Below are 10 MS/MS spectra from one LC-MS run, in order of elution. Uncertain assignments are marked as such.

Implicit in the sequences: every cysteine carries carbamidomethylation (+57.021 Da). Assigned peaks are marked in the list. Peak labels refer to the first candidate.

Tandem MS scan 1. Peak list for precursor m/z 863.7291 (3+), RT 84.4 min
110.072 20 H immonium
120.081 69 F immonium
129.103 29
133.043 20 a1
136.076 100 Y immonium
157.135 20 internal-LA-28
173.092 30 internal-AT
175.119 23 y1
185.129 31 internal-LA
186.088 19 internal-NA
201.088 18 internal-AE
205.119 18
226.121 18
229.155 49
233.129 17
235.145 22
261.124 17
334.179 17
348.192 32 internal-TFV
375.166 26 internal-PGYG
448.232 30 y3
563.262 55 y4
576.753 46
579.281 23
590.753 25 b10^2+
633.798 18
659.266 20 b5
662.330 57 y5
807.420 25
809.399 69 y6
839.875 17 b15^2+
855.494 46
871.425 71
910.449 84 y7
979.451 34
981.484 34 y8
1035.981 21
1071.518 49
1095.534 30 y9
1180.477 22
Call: CTM(ox)LHPGYGFLAENATFVDICR picked at isotope +1 (confidence 0.90)
Intensity explained: 60%

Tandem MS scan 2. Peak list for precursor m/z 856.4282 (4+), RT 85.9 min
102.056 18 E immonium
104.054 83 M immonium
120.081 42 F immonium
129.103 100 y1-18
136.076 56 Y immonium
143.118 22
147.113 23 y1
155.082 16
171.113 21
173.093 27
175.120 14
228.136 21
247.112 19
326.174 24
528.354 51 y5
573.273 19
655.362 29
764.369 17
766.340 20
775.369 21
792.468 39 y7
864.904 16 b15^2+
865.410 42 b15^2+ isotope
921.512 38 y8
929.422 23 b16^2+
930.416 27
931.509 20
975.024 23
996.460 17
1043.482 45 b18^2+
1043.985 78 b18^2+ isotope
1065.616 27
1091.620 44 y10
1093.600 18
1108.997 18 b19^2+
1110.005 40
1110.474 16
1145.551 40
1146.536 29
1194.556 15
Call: MKNNAIVCNIGHFDNEIDMLGLETYPGVKK picked at isotope +2 (confidence 0.90)
Intensity explained: 57%

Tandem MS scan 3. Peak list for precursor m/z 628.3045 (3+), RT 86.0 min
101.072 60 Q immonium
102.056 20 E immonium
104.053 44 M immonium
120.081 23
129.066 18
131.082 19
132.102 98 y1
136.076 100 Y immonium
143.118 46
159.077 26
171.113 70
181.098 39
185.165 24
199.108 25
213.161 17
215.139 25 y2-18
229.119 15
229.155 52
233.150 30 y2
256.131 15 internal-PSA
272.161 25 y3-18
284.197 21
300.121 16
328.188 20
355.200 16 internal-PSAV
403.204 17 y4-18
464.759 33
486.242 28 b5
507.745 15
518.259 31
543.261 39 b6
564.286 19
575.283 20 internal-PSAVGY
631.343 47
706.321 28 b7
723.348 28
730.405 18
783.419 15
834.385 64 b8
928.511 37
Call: MPSAVGYQPTLSTEMGTL (confidence 0.90)
Intensity explained: 48%
Peptide ends: one end was not made by the enzyme

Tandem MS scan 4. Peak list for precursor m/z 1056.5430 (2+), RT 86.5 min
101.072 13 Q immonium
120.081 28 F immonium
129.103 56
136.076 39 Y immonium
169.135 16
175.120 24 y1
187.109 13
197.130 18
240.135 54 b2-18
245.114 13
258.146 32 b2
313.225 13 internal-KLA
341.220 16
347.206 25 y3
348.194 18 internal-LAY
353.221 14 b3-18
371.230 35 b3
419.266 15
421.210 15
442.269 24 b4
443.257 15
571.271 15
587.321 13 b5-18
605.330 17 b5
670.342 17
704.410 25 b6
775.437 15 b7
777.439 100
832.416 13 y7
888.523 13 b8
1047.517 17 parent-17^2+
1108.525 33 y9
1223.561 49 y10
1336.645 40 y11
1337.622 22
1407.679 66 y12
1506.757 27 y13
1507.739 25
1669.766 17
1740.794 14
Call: EKLAYVAIDFEQELDTAR picked at isotope +1 (confidence 0.99)
Intensity explained: 62%

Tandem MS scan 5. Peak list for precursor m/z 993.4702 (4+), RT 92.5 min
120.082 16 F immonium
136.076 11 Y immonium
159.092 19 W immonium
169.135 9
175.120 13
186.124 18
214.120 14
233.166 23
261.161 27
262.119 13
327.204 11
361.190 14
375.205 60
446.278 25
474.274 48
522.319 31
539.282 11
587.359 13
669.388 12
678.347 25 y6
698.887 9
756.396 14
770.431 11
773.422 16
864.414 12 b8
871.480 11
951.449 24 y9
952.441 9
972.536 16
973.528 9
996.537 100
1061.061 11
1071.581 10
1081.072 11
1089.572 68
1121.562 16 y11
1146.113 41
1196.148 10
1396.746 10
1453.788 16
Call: YLGPFSAQTPSYLKGEFPGDYGWDTAGLSADPESFAK picked at isotope +1 (confidence 0.60) / something unlisted (confidence 0.40)

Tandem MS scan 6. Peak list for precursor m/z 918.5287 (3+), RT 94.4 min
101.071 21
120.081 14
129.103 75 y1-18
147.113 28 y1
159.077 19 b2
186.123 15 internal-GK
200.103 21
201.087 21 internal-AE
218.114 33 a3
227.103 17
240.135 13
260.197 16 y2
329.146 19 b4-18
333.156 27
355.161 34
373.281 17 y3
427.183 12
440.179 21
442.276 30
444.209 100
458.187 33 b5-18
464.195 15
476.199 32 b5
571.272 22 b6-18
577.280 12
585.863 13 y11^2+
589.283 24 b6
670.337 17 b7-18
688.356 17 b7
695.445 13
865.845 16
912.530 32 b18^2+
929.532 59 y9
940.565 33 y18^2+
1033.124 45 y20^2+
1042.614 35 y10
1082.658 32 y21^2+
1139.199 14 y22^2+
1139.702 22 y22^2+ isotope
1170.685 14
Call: SASTEIVGKPTVLVAEKLGEAGLELLK picked at isotope +1 (confidence 0.90)
Intensity explained: 64%

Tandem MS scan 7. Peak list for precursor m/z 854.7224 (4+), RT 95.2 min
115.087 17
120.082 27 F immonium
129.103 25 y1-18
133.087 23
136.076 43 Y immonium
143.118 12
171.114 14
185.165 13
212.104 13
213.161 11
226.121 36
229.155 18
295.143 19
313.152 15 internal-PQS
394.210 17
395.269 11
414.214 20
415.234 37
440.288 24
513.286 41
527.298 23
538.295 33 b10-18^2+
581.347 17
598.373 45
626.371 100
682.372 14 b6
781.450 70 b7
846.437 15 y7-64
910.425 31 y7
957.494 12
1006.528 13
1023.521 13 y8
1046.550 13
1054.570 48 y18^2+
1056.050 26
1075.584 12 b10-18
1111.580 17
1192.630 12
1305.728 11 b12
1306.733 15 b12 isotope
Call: KPVDIEVPQSVLPNTVFEAVVKIPYDM(ox)QIK picked at isotope +3 (confidence 0.60) / something unlisted (confidence 0.40)

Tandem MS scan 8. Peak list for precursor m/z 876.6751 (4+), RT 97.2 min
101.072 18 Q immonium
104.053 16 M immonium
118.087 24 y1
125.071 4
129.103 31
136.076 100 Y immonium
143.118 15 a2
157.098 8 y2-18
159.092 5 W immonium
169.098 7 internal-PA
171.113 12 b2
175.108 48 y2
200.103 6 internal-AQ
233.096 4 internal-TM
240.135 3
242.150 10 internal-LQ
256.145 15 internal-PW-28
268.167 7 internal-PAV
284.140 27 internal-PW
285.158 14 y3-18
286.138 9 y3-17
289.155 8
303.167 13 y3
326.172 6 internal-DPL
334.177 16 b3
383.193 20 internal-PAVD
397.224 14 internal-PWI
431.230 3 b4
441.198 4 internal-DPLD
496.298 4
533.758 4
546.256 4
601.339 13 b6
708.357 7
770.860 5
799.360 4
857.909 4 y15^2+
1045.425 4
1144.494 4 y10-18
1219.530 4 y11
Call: GIYPAVDPLDSTSTMLQPWIVGEEHYETAQGV (confidence 0.90)
Intensity explained: 85%
Peptide ends: one end was not made by the enzyme

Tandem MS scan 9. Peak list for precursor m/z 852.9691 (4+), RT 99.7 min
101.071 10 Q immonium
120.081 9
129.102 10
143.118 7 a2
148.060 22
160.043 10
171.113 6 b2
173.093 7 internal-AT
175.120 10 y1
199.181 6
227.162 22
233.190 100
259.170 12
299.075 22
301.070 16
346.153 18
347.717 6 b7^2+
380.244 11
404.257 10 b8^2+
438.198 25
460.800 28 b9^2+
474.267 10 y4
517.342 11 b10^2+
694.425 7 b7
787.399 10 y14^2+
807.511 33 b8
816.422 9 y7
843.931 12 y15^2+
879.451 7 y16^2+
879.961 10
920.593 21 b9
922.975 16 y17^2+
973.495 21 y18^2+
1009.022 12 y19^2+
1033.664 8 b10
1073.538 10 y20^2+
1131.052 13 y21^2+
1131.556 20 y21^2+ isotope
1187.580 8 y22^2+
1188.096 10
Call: AVLKNPAILLLDEATSALDAQSEKVVQDALDR picked at isotope +2 (confidence 0.99)
Intensity explained: 51%

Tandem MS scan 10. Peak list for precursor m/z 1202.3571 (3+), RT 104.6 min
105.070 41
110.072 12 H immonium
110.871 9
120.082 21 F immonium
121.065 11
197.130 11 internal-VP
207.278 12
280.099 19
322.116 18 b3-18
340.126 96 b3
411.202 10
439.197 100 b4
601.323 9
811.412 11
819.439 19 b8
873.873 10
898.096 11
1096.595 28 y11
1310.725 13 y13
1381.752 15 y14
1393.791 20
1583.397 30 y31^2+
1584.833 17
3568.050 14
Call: DSHVPVLAPLPIGFAVFLVHLATIPITGTGINPAR picked at isotope +1 (confidence 0.60) / something unlisted (confidence 0.40)

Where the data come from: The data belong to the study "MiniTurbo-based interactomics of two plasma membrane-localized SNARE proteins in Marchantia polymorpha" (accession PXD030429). Species: Marchantia polymorpha. Proteolysis: trypsin. Instrument = Q Exactive; fragmentation = HCD.